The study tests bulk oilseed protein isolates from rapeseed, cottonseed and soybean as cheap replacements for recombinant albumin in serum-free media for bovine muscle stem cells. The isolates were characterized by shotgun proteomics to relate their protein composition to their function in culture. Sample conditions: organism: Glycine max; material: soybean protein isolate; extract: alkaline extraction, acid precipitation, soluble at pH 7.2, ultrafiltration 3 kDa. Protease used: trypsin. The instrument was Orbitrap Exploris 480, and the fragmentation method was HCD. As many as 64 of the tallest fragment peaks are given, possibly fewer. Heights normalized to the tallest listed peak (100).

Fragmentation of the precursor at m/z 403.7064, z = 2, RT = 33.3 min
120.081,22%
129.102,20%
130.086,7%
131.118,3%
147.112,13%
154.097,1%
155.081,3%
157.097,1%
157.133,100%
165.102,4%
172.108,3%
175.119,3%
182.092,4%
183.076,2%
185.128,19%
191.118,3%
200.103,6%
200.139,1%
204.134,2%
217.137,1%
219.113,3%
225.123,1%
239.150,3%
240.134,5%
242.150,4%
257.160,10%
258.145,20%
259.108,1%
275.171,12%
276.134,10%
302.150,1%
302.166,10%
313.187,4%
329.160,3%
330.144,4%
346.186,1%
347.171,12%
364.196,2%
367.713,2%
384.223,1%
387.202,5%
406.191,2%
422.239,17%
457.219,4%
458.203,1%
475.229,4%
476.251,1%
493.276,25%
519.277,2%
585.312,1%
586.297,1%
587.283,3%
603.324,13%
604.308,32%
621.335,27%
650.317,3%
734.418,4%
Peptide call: GVMLSDGK (80%)
Fragment ions:
147.112 → y1 +K
204.134 → y2 +G
406.191 → y4 +SD
519.277 → y5 +L
650.317 → y6 +M
157.097 → b2 +GV
130.086 → y1-NH3
129.102 → a2